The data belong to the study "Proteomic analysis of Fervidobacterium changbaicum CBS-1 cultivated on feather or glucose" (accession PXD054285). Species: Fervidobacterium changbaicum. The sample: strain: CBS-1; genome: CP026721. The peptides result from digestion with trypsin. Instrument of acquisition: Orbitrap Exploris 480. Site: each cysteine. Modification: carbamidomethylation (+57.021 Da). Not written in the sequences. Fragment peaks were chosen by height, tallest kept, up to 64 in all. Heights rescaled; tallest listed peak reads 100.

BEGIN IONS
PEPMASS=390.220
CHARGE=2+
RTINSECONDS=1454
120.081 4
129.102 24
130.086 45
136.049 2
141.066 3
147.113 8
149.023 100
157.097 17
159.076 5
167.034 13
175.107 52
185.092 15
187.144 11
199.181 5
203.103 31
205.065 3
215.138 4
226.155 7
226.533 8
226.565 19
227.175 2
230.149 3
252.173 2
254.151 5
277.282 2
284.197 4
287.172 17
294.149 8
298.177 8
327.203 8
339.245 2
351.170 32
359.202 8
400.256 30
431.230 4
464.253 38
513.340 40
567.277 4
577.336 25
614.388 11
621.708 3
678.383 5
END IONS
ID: TTILGM(ox)K
P(correct): 50%
Other contenders: TTLLGM(ox)K [50%]
Mass alone cannot separate the I and L versions.
Neutral mass: 778.425 Da
Explained peaks (best match):
  147.113 y1
  294.149 y2
  351.170 y3
  464.253 y4
  577.336 y5
  678.383 y6
  203.103 b2
  129.102 y1-H2O
  130.086 y1-NH3
  230.149 y2-CH4SO
  287.172 y3-CH4SO
  400.256 y4-CH4SO
  513.340 y5-CH4SO
  614.388 y6-CH4SO
  185.092 b2-H2O
  298.177 b3-H2O
  175.107 a2
  187.144 internal-TI-CO
  199.181 internal-IL-CO
  205.065 internal-GM(ox)
  215.138 internal-TI
  227.175 internal-IL
  284.197 internal-ILG
  431.230 internal-ILGM(ox)